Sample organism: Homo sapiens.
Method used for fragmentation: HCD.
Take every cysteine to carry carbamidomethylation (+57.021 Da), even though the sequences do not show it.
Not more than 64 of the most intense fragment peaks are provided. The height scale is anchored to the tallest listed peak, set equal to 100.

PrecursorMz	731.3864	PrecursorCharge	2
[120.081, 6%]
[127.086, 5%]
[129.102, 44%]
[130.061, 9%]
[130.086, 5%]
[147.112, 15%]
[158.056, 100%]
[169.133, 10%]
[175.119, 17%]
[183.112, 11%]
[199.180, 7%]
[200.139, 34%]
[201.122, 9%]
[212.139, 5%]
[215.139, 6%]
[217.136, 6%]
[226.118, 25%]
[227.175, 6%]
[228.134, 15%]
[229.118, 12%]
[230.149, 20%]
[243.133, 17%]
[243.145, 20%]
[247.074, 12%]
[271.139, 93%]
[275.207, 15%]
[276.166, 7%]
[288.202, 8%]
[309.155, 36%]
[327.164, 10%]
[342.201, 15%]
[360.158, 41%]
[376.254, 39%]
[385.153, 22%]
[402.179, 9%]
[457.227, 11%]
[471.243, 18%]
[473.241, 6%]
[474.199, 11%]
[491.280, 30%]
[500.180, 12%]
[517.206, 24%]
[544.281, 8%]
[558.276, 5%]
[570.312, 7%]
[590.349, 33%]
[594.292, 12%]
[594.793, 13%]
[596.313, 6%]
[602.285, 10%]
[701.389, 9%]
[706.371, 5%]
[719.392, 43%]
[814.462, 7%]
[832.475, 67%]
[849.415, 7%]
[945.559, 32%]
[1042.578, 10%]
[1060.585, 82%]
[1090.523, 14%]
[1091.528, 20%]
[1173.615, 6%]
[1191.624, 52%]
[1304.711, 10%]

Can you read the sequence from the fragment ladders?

The precursor's neutral mass is 1460.758 Da, given m/z 731.3864 and charge 2+.

y ions: C-terminus first, starting mass water plus a proton (19.018):
y1 147.112: +128.094 = K
y2 275.207: +128.095 = K
y3 376.254: +101.047 = T
y4 491.280: +115.026 = D
y5 590.349: +99.069 = V
y6 719.392: +129.043 = E
y7 832.475: +113.083 = L/I
y8 945.559: +113.084 = L/I
y9 1060.585: +115.026 = D
y10 1191.624: +131.039 = M
y11 1304.711: +113.087 = L/I
From the last y ion up to MH+: 157.05 = N with the terminal +43.01

In the b series, reading runs from the N-terminus and begins at a proton (1.007):
b1 158.056: +157.049 = N with the terminal +43.01
b2 271.139: +113.083 = L/I
b3 402.179: +131.040 = M
b4 517.206: +115.027 = D

The matched peptide reads [Carbamyl]-NLMDILEVDTKK and has a calculated mass of 1460.754 Da. These steps cannot tell L from I.

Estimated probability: 0.99
Peak identities: 147.112 y1; 275.207 y2; 376.254 y3; 491.280 y4; 590.349 y5; 719.392 y6; 832.475 y7; 945.559 y8; 1060.585 y9; 1191.624 y10; 596.313 y10 2+; 1304.711 y11; 158.056 b1; 271.139 b2; 402.179 b3; 517.206 b4; 129.102 y1-H2O; 130.086 y1-NH3; 814.462 y7-H2O; 1042.578 y9-H2O; 1173.615 y10-H2O; 385.153 b3-NH3; 500.180 b4-NH3; 130.061 a1; 243.145 a2; 199.180 internal IL-CO; 201.122 internal DI-CO; 212.139 internal TK-H2O; 215.139 internal LE-CO; 227.175 internal IL; 229.118 internal DI; 230.149 internal TK; 243.133 internal LE; 247.074 internal MD; 342.201 internal DIL; 360.158 internal LMD; 457.227 internal LEVD; 471.243 internal DILE; 473.241 internal LMDI